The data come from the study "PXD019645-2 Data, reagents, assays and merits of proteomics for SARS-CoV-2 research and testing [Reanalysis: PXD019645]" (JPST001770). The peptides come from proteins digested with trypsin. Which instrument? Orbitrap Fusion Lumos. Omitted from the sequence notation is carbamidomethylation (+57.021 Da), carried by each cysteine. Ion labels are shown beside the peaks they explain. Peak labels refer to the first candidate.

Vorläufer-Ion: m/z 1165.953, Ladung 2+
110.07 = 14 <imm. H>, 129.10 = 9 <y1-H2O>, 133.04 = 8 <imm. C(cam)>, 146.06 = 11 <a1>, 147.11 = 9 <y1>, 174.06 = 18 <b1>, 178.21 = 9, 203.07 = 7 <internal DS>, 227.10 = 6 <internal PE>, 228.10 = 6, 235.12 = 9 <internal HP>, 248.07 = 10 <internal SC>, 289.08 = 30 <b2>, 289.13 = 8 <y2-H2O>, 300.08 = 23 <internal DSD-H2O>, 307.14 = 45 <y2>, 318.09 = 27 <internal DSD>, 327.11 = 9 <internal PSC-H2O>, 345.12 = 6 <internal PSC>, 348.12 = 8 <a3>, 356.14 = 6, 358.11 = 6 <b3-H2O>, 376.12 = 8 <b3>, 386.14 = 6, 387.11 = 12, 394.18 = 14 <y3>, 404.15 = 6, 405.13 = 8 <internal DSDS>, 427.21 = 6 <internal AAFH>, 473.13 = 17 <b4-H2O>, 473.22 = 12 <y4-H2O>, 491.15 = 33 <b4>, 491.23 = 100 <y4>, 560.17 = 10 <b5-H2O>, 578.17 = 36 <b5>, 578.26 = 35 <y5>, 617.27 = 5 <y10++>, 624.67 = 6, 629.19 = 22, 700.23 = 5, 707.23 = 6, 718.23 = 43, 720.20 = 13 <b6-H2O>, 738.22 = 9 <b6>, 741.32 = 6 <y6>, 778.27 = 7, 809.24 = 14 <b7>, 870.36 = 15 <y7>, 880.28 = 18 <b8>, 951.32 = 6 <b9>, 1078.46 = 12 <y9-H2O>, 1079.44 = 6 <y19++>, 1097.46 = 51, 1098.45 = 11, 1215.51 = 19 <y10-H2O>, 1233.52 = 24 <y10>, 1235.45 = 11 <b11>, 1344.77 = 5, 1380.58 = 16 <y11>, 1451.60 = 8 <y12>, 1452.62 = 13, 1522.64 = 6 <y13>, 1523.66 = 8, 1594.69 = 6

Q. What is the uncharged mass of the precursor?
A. A neutral mass of 2329.891 Da follows from (m/z − 1.00728) × 2.

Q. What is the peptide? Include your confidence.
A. [Acetyl]-MDSDSCAAAFHPEEYSPSCK (99%)